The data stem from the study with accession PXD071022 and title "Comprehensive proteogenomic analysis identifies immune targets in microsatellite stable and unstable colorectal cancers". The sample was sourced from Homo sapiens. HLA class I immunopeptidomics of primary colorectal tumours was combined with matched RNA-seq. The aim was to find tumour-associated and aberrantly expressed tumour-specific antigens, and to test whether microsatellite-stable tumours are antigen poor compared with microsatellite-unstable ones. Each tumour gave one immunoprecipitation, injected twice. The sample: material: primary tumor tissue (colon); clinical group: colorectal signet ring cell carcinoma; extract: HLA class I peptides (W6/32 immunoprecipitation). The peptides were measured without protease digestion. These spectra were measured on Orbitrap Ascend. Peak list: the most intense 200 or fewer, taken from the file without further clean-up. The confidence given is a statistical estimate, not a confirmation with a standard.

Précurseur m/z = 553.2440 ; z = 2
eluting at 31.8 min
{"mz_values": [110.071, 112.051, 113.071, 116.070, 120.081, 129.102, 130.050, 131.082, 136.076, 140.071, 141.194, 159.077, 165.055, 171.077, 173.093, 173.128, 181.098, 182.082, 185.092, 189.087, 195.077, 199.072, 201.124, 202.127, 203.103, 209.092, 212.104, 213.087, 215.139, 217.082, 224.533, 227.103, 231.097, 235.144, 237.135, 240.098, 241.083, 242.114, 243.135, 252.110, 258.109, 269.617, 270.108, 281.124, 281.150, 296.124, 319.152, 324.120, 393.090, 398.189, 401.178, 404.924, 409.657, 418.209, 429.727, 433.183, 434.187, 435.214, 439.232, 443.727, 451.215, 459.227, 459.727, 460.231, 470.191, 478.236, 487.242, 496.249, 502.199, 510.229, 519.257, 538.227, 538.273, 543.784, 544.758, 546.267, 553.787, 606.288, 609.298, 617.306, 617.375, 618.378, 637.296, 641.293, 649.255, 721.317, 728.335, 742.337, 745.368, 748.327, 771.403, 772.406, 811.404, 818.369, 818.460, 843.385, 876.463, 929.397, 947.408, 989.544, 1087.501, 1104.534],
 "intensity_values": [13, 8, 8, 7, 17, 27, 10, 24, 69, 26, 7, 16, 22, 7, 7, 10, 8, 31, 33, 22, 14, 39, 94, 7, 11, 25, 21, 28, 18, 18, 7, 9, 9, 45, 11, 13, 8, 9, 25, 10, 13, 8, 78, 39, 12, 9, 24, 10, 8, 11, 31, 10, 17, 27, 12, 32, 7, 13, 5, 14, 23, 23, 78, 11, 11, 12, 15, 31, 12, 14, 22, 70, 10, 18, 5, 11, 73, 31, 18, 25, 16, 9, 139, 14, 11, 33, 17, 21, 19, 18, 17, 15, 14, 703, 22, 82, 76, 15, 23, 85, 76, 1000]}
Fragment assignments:
- 182.082: y1 +Y
- 281.150: y2 +V
- 418.209: y3 +H
- 519.257: y4 +T
- 606.288: y5 +S
- 721.317: y6 +D
- 818.369: y7 +P
- 947.408: y8 +E
- 159.077: b2 +AS
- 929.397: y8-H2O
- 270.108: b3-H2O
- 131.082: a2
- 538.227: int. PDSTH
- 637.296: int. PDSTHV
- 110.071: Imm-H
- 136.076: Imm-Y
Hits:
1. ASEPDSTHVY | 99%
Elemental formula: C47H68N12O19
Theoretical neutral mass: 1104.4724 Da
Precursor mass error: +1.0 ppm
Share of listed intensity explained: 32%
Protein: Collagen alpha-1(XIV) chain (COL14A1, Q05707)
Protein's organism: Homo sapiens
Neutral mass: 1104.473 Da